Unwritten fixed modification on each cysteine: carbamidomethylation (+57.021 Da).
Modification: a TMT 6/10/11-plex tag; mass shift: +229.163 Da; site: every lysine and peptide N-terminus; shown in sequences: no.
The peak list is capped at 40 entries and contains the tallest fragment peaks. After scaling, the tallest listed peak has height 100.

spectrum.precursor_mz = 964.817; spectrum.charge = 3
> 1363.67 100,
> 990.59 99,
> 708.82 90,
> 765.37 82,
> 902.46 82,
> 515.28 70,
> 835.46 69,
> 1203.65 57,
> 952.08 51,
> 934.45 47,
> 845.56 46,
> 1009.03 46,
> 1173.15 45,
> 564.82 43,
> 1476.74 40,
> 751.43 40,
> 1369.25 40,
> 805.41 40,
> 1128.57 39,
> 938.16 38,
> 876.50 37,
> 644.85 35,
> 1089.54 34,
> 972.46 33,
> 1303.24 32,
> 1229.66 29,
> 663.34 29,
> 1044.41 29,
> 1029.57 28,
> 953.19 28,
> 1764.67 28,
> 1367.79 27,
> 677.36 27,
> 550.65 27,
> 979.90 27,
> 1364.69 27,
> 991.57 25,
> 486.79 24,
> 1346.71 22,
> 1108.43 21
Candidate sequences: {"VFETEHGVCQLCNVNAQELFLR": "secure"}
Modifications: only the fixed ones; Bonds covered: 16 of 21; Source protein: DNA annealing helicase and endonuclease ZRANB3 (ZRANB3, Q5FWF4); Species: Homo sapiens; Observed mass: 2891.429 Da; Order not shown by the fragments: V1-E5, L21-R22
Fragment assignments: 677.36 is y5; 805.41 is y6; 876.50 is y7; 990.59 is y8; 1089.54 is y9; 1203.65 is y10; 1363.67 is y11; 1476.74 is y12; 1764.67 is y14; 835.46 is b5; 972.46 is b6; 486.79 is b6 2+; 515.28 is b7 2+; 1128.57 is b8; 564.82 is b8 2+; 644.85 is b9 2+; 708.82 is b10 2+; 765.37 is b11 2+; 845.56 is b12 2+; 902.46 is b13 2+; 952.08 is b14 2+; 1009.03 is b15 2+; 1044.41 is b16 2+; 1108.43 is b17 2+; 1173.15 is b18 2+; 1229.66 is b19 2+; 1303.24 is b20 2+; 1346.71 is y11-NH3; 1029.57 is b7 or y17 2+; 991.57 is y8 13C; 1364.69 is y11 13C

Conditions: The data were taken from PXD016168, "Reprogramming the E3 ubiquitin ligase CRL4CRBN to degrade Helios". Sample origin: Homo sapiens. Experimental condition: run type: fraction series; strain: Jurkat; material: cells; health: T-cell acute lymphoblastic leukemia cell line; time: 4 hours; tmt channels: vehicle (DMSO) x3, ALV1 1 µM, ALV2 1 µM; fraction: 3. Peptides were produced with trypsin as the protease. Fragment spectra were generated by CID and measured on Orbitrap Fusion Lumos. Expect fragment mass errors of up to 0.5 m/z.